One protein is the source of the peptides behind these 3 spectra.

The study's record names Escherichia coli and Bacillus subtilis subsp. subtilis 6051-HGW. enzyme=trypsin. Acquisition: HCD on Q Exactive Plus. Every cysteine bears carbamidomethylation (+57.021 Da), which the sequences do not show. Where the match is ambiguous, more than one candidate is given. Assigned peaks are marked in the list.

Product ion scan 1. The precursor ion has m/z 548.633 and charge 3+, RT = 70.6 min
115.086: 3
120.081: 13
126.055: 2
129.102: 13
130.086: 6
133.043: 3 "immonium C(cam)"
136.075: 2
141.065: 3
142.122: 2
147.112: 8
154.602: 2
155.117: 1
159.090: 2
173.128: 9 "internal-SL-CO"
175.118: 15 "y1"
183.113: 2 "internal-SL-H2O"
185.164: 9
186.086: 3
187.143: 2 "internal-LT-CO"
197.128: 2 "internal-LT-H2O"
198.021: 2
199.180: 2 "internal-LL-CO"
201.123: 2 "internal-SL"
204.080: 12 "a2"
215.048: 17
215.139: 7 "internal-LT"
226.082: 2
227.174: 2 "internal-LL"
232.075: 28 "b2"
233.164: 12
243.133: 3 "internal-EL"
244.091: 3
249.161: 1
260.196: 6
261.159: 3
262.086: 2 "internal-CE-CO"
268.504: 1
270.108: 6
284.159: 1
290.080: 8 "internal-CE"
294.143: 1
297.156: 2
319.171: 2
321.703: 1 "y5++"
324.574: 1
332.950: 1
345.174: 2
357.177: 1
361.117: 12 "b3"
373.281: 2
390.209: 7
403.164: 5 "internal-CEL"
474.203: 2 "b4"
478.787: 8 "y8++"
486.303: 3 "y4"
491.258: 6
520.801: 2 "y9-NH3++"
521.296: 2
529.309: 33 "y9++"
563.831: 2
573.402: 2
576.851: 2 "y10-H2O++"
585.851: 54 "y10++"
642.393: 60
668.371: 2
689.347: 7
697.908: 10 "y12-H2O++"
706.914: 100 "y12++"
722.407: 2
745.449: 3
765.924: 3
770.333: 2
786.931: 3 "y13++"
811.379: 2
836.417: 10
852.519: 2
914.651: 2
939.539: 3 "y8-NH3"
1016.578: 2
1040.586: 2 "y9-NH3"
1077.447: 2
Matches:
* ACELLTSLNRPLTR | confident, 99%

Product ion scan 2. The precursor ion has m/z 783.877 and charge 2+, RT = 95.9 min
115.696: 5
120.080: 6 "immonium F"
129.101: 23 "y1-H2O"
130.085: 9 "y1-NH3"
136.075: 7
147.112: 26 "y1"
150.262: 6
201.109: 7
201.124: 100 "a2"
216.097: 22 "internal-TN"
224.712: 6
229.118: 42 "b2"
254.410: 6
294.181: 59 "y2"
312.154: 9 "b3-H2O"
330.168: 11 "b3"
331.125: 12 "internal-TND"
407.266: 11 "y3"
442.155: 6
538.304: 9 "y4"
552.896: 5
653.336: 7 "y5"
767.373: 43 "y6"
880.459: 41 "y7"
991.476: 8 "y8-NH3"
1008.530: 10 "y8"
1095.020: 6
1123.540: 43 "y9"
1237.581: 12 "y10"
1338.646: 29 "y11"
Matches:
* DITNDQLNDMIFK | confident, 99%

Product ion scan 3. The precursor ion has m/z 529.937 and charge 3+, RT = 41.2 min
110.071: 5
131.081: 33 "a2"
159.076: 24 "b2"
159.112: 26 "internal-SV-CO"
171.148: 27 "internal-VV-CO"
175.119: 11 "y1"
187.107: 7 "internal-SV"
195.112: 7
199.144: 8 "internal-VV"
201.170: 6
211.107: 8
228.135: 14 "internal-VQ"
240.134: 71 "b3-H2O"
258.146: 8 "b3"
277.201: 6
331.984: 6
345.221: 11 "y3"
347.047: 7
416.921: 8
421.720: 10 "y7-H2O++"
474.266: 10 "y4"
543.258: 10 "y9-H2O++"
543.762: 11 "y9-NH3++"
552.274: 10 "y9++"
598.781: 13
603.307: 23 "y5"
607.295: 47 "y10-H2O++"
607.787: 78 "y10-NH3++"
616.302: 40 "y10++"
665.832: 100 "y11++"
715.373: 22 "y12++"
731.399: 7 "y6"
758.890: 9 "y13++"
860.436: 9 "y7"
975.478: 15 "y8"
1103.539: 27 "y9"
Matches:
* ASVVQQDEKEEGIR | confident, 99%

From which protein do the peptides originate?
3-dehydroquinate synthase (aroB, P31102, Bacillus subtilis).

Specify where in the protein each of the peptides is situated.
ACELLTSLNRPLTR (25-38), DITNDQLNDMIFK (208-220), ASVVQQDEKEEGIR (226-239).

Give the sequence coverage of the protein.
They cover 11% of the protein, 41 of its 362 residues.